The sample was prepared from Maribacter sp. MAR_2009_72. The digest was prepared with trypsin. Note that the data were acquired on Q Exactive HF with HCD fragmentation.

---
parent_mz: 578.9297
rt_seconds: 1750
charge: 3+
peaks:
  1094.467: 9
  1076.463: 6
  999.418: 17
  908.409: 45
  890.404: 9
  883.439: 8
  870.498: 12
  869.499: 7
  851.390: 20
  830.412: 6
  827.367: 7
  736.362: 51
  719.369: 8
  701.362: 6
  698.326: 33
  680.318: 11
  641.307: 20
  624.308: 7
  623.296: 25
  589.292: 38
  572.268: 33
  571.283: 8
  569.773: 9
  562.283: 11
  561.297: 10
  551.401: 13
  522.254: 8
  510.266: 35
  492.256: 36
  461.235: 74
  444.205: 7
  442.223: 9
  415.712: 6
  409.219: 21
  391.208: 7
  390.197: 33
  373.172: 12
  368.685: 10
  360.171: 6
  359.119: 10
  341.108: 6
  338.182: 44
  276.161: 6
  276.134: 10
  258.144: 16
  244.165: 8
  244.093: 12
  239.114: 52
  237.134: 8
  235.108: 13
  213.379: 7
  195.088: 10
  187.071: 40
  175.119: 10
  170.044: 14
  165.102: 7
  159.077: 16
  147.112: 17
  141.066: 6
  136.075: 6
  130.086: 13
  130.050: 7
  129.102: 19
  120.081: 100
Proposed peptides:
- THVATMGEGDFQANEK (high)
PTMs: none | Error: -0.4 ppm | Bonds covered: 13 of 15 | Measured neutral mass: 1733.767 Da | Residues the ladder does not order: T1-H2, N14-E15
Peak annotations: 120.081 imm. F, 129.102 y1-H2O, 130.086 y1-NH3, 147.112 y1, 159.077 internal-GE-CO, 187.071 internal-GE, 237.134 internal-HV, 239.114 b2, 244.093 internal-NE, 258.144 y2-H2O, 276.134 internal-FQ, 338.182 b3, 359.119 internal-GEGD, 360.171 y6-NH3 2+, 368.685 y6 2+, 373.172 y3-NH3, 390.197 y3, 391.208 b4-H2O, 409.219 b4, 444.205 y4-NH3, 461.235 y4, 492.256 b5-H2O, 510.266 b5, 571.283 y5-H2O, 572.268 y5-NH3, 589.292 y5, 623.296 b6-H2O, 641.307 b6, 680.318 b7-H2O, 698.326 b7, 736.362 y6, 827.367 b8, 851.390 y7, 890.404 y8-H2O, 908.409 y8, 999.418 b10, 1076.463 y10-H2O, 1094.467 y10